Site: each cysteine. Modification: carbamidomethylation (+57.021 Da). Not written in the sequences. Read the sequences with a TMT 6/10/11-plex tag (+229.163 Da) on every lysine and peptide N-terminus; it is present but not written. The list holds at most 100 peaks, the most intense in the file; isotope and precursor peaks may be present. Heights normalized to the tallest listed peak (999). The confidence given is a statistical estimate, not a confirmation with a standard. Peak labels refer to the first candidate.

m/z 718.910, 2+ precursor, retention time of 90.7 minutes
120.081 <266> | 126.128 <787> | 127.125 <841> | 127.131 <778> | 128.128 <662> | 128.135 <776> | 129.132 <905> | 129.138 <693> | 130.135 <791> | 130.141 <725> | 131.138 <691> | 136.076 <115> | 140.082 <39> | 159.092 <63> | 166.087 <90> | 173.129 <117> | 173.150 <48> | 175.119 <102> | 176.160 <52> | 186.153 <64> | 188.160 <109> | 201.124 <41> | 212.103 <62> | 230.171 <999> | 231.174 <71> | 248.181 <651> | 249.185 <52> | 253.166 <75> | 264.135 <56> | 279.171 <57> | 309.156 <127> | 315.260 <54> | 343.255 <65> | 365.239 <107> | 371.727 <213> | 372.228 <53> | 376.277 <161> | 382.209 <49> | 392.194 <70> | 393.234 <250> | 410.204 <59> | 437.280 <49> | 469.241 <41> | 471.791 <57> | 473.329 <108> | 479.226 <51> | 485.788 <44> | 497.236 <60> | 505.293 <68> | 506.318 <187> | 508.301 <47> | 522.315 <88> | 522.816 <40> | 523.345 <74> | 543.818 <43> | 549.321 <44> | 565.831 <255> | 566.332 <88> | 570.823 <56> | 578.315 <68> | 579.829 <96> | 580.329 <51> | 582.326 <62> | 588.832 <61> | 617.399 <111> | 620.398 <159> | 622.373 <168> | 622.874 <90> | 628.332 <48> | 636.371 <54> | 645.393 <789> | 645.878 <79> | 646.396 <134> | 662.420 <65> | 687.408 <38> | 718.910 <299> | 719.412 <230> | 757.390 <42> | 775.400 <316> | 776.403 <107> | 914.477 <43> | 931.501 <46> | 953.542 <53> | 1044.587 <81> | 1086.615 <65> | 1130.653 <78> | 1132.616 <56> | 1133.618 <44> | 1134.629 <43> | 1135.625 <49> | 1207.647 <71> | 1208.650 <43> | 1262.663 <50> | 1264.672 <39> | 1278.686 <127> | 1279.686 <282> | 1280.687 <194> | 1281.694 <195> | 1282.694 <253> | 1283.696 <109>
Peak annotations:
mz,ion
230.171,tag ion
129.132,tag reporter
127.125,tag reporter
130.135,tag reporter
645.393,b3-NH3
126.128,tag reporter
127.131,tag reporter
128.135,tag reporter
130.141,tag reporter
129.138,tag reporter
131.138,tag reporter
128.128,tag reporter
775.400,y7
718.910,prec++
120.081,imm. F
393.234,b1
719.412,prec++ M+1
506.318,b2
646.396,b3-NH3 M+1
309.156,internal PPN
136.076,imm. Y
365.239,a1
776.403,y7 M+1
579.829,b8++
166.087,y1
1044.587,y9
231.174,tag ion M+1
662.420,b3
497.236,internal PPNTS
410.204,internal PPNT
279.171,y2
570.823,b8-H2O++
636.371,b9++
953.542,b6-NH3
580.329,b8++ M+1
931.501,y8
485.788,b6++
914.477,y8-NH3
757.390,y7-H2O
Ranked matches:
  YLRPPNTSLF (0.99)
Elemental formula: C65[13C]4H106N15[15N]O17 | Theoretical neutral mass: 1435.8026 Da | Explained intensity: 68% | Backbone bonds with an ion: 6 of 9 | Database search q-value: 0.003 | Neutral mass: 1435.805 Da | Specificity: one end was not made by the enzyme

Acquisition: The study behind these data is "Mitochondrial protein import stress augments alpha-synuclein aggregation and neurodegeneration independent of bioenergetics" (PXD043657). This sample is of Mus musculus origin. Conditions of this sample: material: spinal cord, Triton X-100 insoluble fraction; extract: 0.5% Triton X-100 insoluble fraction. Protease used: trypsin. The measurements were made on Orbitrap Fusion Lumos.